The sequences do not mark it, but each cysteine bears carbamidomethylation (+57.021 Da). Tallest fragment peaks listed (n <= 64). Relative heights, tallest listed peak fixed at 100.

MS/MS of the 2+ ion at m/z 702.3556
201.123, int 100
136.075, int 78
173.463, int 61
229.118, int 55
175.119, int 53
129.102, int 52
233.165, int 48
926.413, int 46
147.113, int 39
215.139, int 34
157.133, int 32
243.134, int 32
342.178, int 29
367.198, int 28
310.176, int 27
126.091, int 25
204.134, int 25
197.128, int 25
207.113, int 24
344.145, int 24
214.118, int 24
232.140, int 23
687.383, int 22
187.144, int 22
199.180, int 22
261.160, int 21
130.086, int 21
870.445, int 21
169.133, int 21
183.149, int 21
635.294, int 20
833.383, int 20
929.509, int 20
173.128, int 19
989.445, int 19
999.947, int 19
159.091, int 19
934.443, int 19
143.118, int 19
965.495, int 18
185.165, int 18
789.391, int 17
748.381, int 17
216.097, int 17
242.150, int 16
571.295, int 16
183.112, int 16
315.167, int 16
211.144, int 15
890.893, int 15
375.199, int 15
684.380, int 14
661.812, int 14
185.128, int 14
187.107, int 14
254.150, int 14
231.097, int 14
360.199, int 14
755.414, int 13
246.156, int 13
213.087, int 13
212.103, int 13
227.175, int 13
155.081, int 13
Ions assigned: y1 +K (147.113), y2 +G (204.134), y3 +Y (367.198), y8 (965.495), b3 +[Gln->pyro-Glu]-QVV (310.176), y1-18 (129.102), y1-17 (130.086), y2-17 (187.107), a2 (183.112), imm Y (136.075)
Best candidate: [Gln->pyro-Glu]-QVVEDLQELYGK
Confidence in the match: probable
Mods: cyclisation to pyroglutamate on the N-terminus; Formula: C63H98N14O22; Calculated monoisotopic mass: 1402.6980 Da; Error: -1.0 ppm; Matched intensity: 20%; Backbone bonds with an ion: 5 of 11; Residues whose order the peaks leave open: Q1-V3, D5-L9

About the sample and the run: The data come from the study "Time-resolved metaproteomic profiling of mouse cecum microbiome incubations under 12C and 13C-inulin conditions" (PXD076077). Proteins were digested with trypsin. Mass spectrometer: Orbitrap Fusion. Fragmentation method: HCD.